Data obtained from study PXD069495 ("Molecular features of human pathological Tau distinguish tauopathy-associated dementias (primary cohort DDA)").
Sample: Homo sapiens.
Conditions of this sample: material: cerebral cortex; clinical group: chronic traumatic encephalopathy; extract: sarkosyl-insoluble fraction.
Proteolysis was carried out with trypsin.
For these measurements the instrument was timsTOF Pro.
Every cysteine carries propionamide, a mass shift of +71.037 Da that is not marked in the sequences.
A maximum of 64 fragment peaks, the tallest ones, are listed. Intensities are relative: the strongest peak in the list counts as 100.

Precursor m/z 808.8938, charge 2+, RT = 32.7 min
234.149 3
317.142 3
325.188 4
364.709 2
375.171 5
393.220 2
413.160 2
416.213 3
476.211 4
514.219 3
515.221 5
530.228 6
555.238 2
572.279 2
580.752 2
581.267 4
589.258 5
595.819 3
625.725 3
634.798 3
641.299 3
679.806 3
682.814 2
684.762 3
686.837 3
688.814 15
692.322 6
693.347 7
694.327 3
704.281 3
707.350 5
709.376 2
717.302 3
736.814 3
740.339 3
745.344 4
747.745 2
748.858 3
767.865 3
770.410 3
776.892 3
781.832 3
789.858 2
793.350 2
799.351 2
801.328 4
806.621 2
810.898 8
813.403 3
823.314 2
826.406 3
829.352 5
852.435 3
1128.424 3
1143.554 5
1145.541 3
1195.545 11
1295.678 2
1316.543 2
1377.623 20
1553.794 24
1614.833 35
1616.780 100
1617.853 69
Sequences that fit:
1. M[Oxidation]VQVHELGCEGISK [strong]
Precursor error: +2.0 ppm | Explained intensity: 31% | Cleavages seen: 5 of 13 | Protein: Protein transport protein Sec23A (SEC23A, Q15436) | Position in protein: 172-185 | Precursor neutral mass: 1615.773 Da | Stretches of unproven order: M1-Q3, H5-E6, L7-G8, C9-I12, S13-K14
Annotated peaks:
| m/z | ion |
|---|---|
| 1616.780 | precursor |
| 1195.545 | b10-H2O |
| 692.322 | b12²⁺ |
| 707.350 | y6 |
| 1143.554 | y10 |
| 375.171 | b3 |
| 776.892 | precursor-CH4SO²⁺ |
| 234.149 | y2 |
| 740.339 | b6 |
| 572.279 | y10²⁺ |